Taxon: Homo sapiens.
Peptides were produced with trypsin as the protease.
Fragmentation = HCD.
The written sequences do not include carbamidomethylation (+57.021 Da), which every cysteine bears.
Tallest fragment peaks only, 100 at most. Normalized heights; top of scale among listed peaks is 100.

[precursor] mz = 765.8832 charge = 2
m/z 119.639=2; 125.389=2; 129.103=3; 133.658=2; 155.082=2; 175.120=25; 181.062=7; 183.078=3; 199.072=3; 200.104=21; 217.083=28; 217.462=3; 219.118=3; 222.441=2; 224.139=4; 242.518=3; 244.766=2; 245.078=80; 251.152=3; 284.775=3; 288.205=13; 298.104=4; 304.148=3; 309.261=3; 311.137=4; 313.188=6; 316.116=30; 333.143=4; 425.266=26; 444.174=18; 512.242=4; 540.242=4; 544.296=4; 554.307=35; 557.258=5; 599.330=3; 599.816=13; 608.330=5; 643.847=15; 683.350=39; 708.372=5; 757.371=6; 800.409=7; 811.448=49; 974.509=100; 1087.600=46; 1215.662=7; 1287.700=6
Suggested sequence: DEAQLYKEEHLR
Estimated probability: 99%
Modifications: none | Theoretical neutral mass: 1529.7474 Da | Intensity explained: 88% | Cleavages seen: 11 of 11 | Protein: Exocyst complex component 3 (EXOC3, O60645) | Taxon: Homo sapiens | Neutral mass: 1529.752 Da | Order not fixed by the main ion series: none
Peak identities: y1 = 175.12; int(AQ) = 200.10; a2 = 217.08; b2 = 245.08; int(HL) = 251.15; y2 = 288.21; b3-H2O = 298.10; int(AQL) = 313.19; b3 = 316.12; y3 = 425.27; b4 = 444.17; y8++ = 544.30; y4 = 554.31; b5 = 557.26; y9-H2O++ = 599.33; y9-NH3++ = 599.82; y9++ = 608.33; y10++ = 643.85; y5 = 683.35; y11++ = 708.37; prec-NH3++ = 757.37; y6 = 811.45; y7 = 974.51; y8 = 1087.60; y9 = 1215.66